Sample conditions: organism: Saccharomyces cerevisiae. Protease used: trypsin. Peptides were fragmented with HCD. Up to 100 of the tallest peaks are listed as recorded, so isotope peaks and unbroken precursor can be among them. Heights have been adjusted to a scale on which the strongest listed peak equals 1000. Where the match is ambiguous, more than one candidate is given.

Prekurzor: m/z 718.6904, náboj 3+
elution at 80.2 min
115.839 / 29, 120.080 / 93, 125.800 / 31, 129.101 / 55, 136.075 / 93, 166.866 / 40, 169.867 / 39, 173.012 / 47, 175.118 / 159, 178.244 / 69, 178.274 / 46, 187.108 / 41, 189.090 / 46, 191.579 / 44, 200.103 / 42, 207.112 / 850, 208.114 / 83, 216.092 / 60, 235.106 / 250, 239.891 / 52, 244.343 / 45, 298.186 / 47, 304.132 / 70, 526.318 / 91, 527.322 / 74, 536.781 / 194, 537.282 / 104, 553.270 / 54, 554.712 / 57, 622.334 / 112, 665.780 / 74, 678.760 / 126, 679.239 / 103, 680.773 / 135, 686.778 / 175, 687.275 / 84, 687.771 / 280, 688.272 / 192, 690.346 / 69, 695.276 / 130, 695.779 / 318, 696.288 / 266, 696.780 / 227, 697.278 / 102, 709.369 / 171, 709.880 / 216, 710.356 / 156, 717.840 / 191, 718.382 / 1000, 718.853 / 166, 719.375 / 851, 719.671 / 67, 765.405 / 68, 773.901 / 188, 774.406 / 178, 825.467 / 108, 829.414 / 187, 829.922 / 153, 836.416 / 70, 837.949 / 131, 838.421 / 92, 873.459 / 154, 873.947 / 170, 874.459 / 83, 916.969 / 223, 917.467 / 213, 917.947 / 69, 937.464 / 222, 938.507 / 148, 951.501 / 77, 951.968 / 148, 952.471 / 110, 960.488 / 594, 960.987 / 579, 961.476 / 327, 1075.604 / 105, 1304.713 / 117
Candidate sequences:
* SFSSAQELNDHLEAVHLTR	high
PTMs: none | Precursor mass error: -0.4 ppm | Bond coverage: 10 of 18 | Precursor neutral mass: 2153.049 Da | Order taken from the database: S1-F2, L8-D10, H11-L12, E13-V15, H16-T18
Marked peaks: 120.080 -> immonium F, 175.118 -> y1, 200.103 -> int. AQ, 207.112 -> a2, 208.114 -> a2 M+1, 235.106 -> b2, 304.132 -> b3-H2O, 526.318 -> y4, 709.369 -> y12 2+, 765.405 -> y13-NH3 2+, 773.901 -> y13 2+, 774.406 -> y13 2+ M+1, 825.467 -> y7, 829.414 -> y14-NH3 2+, 829.922 -> y14-NH3 2+ M+1, 837.949 -> y14 2+, 873.459 -> y15 2+, 916.969 -> y16 2+, 917.467 -> y16 2+ M+1, 951.968 -> y17-NH3 2+, 952.471 -> y17-NH3 2+ M+1, 960.488 -> y17 2+, 960.987 -> y17 2+ M+1, 1075.604 -> y9